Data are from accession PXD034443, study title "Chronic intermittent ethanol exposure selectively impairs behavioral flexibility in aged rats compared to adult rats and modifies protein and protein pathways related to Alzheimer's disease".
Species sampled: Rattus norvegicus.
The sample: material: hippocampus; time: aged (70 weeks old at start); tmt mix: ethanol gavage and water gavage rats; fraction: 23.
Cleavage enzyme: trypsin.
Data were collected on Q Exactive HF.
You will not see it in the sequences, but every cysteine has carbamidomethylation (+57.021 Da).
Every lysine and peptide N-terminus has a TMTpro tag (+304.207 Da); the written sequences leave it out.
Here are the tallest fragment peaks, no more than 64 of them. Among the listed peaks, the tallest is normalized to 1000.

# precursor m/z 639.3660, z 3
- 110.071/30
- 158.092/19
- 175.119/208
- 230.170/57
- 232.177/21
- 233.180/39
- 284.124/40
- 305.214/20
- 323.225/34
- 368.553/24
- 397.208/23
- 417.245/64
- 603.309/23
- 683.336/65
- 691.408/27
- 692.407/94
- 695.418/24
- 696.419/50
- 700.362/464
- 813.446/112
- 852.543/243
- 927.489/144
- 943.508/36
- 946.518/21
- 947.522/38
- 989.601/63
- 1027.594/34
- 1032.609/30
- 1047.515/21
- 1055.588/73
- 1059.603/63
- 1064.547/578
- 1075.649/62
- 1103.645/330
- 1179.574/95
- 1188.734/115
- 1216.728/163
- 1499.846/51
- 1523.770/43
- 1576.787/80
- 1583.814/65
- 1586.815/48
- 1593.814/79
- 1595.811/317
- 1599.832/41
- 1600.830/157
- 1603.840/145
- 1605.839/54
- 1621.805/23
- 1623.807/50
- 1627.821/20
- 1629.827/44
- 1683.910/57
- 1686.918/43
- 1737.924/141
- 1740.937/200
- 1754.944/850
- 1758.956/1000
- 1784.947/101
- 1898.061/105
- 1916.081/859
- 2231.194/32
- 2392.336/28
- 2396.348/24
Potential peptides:
  KDHNIPGELER, 99%
Modified residues: only the fixed ones; Theoretical neutral mass: 1915.0773 Da; Precursor error: -0.6 ppm; Explained intensity: 46%; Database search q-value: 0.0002; Neutral mass: 1915.076 Da
Ions assigned: 175.119 y_1 | 417.245 y_3 | 603.309 y_5 | 700.362 y_6 | 813.446 y_7 | 927.489 y_8 | 1064.547 y_9 | 1179.574 y_10 | 852.543 b_2 | 989.601 b_3 | 1103.645 b_4 | 1216.728 b_5 | 1499.846 b_8 | 158.092 y_1-17 | 683.336 y_6-17 | 1047.515 y_9-17 | 1075.649 a_4 | 1188.734 a_5 | 1916.081 precursor | 284.124 internal PGE | 397.208 internal IPGE | 110.071 Imm-H | 305.214 tag ion